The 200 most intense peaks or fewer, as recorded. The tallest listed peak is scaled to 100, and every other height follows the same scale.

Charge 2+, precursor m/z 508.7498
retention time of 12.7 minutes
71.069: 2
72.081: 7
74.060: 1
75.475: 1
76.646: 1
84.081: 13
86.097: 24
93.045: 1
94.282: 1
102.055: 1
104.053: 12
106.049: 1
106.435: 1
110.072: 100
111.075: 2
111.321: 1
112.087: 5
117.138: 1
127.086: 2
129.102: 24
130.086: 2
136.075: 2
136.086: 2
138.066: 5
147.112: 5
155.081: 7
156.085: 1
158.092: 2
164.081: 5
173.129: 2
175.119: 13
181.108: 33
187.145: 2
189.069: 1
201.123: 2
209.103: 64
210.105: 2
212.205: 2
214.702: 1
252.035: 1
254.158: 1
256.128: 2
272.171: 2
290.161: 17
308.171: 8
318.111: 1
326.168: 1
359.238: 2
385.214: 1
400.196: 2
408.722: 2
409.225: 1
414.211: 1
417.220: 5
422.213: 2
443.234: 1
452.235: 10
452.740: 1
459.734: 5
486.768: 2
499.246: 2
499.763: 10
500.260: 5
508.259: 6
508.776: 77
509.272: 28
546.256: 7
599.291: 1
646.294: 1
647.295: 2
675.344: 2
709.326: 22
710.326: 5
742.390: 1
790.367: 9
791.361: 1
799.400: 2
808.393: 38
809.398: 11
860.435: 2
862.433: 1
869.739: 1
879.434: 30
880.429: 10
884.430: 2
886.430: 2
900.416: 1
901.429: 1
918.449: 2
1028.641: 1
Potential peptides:
- HAVYENQR (prob. 0.99)
Molecular formula: C43H65N15O14
Calculated mass: 1015.4835 Da
Explained intensity: 53%
Cleavages seen: 6 of 7
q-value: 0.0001
Order not fixed by the main ion series: N6-Q7
Annotated peaks: imm. V at 72.081, imm. E at 102.055, imm. H at 110.072, imm. H isotope at 111.075, imm. R-NH3 at 112.087, imm. Y at 136.075, y1-NH3+ at 158.092, y1+ at 175.119, a2+ at 181.108, b2+ at 209.103, b2+ isotope at 210.105, b3-H2O+ at 290.161, b3+ at 308.171, y3-NH3+ at 400.196, y3+ at 417.220, y4+ at 546.256, y5+ at 709.326, y5+ isotope at 710.326, y6-NH3+ at 791.361, y6+ at 808.393, y6+ isotope at 809.398, y7+ at 879.434

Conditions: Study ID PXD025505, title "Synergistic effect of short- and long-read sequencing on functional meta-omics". Recorded for this sample: organism: human gut metagenome; material: feces; clinical group: healthy; extract: protein fraction from sequential DNA/RNA/protein extraction, in-gel tryptic digest. Protein digestion was performed with trypsin. The peptides were measured on Q Exactive HF.